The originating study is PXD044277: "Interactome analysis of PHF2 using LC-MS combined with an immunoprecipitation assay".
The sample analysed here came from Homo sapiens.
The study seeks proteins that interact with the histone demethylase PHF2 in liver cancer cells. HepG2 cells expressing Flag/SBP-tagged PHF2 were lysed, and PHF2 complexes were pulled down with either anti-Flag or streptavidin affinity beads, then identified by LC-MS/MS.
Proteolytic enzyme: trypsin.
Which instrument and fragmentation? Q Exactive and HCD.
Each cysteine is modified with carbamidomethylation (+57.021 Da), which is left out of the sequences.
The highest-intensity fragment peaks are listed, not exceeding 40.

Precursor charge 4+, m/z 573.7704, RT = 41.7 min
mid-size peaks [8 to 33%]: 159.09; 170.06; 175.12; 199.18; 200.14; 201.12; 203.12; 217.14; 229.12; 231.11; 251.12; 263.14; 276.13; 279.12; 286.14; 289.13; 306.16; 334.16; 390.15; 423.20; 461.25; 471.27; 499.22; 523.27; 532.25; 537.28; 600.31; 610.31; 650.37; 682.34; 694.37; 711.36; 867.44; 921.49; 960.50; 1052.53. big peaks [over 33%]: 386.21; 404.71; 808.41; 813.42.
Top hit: DNTCVVEFQFMLPTSHPNR
Chance of being right: 99%
Mods: only the fixed ones
Formula: C99H150N28O31S2
Calculated monoisotopic mass: 2291.0463 Da
Precursor error: +2.7 ppm
Backbone bonds with an ion: 9 of 18
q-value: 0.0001
Protein match: Acetyl-CoA carboxylase 1 (ACACA, Q13085)
Position in protein: 1173-1191
Organism: Homo sapiens
Interpreted peaks:
mz,ion
175.12,y1
201.12,internal-VE-CO
229.12,internal-VE
251.12,internal-FM-CO
276.13,internal-FQ
279.12,internal-FM
286.14,internal-PTS
386.21,y3
404.71,y7 2+
423.20,internal-FQF
461.25,y8 2+
523.27,y4
600.31,y10 2+
610.31,y5
711.36,y6
808.41,y7
921.49,y8
1052.53,y9